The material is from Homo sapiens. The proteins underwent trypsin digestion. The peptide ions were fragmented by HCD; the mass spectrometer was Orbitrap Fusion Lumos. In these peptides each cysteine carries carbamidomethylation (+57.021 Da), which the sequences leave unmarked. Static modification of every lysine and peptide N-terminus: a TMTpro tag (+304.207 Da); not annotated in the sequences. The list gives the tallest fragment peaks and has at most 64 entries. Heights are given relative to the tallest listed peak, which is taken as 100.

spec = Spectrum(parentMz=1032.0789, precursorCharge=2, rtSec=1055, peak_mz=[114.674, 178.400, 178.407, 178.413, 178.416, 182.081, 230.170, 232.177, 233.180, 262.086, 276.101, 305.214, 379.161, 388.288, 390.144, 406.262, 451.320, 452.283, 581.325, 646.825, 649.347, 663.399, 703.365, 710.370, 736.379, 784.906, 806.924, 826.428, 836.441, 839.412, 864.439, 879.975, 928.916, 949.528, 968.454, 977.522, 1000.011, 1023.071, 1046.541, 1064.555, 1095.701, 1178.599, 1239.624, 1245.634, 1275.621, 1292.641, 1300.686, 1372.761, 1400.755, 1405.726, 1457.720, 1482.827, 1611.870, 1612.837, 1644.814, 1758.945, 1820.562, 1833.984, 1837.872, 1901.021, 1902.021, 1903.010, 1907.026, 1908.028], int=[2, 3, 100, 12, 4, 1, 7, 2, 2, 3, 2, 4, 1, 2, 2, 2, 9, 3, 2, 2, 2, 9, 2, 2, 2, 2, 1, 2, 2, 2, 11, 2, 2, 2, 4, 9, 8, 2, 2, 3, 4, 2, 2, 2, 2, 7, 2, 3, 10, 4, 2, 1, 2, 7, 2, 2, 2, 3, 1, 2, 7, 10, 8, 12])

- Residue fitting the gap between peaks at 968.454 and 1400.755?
  Measured gap 432.301 versus residue mass 432.302: a match to lysine (K) with a TMTpro tag.

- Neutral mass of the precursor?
  First m/z − 1.00728, then × 2: 2062.143 Da.

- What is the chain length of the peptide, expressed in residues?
  Peptide length = 9 residues.

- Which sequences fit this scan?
  FEEEEKPDK - secure

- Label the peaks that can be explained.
  305.214 is cleaved tag, 451.320 is y1, 452.283 is b1, 581.325 is b2, 663.399 is y3, 710.370 is b3, 806.924 is b8(2+), 839.412 is b4, 968.454 is b5, 1023.071 is precursor-H2O(2+), 1095.701 is y4, 1372.761 is a6, 1400.755 is b6, 1482.827 is y7, 1611.870 is y8, 1612.837 is b8